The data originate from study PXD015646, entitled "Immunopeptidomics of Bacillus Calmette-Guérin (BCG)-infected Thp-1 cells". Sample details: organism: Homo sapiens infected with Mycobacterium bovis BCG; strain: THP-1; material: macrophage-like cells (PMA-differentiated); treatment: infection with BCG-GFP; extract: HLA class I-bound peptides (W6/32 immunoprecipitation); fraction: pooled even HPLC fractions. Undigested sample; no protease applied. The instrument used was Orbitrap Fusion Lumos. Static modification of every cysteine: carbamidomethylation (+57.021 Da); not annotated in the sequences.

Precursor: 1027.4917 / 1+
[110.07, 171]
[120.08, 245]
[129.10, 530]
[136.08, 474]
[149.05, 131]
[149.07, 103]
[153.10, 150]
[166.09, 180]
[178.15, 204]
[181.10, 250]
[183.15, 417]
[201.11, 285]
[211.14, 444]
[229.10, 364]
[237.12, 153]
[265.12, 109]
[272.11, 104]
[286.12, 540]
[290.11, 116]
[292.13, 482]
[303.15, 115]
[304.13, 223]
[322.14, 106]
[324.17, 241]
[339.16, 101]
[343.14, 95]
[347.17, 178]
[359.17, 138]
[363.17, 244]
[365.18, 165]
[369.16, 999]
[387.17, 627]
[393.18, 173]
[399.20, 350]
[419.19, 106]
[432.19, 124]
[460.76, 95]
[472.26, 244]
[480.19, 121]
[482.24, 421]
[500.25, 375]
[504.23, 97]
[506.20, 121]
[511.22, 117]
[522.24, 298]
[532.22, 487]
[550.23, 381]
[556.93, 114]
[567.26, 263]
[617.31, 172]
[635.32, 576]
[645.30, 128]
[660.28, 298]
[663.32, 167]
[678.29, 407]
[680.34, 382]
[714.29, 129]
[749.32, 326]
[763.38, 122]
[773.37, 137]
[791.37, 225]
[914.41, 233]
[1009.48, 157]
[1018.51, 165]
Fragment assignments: 166.09 y1; 237.12 y2; 365.18 y3; 914.41 y8; 211.14 b2; 399.20 b4; 500.25 b5; 663.32 b6; 791.37 b7; 347.17 y3-H2O; 511.22 y4-NH3; 482.24 b5-H2O; 645.30 b6-H2O; 773.37 b7-H2O; 183.15 a2; 472.26 a5; 635.32 a6; 763.38 a7; 1009.48 p-H2O; 272.11 MGT-H2O internal; 286.12 PMG internal; 290.11 MGT internal; 304.13 GTY-H2O internal; 322.14 GTY internal; 363.17 YQA internal; 387.17 PMGT internal; 393.18 TYQ internal; 550.23 PMGTY internal; 678.29 PMGTYQ internal; 120.08 immonium F; 136.08 immonium Y
Peptide call: LPMGTYQAF
Estimated confidence: 0.99
Lower-ranked matches: nothing close
Modifications: none | Formula: C48H70N10O13S | Monoisotopic mass: 1026.4845 Da | Backbone bonds with an ion: 7 of 8 | Source protein: IST1 homolog (IST1, P53990) | Location: 257-265 | Order taken from the database: M3-G4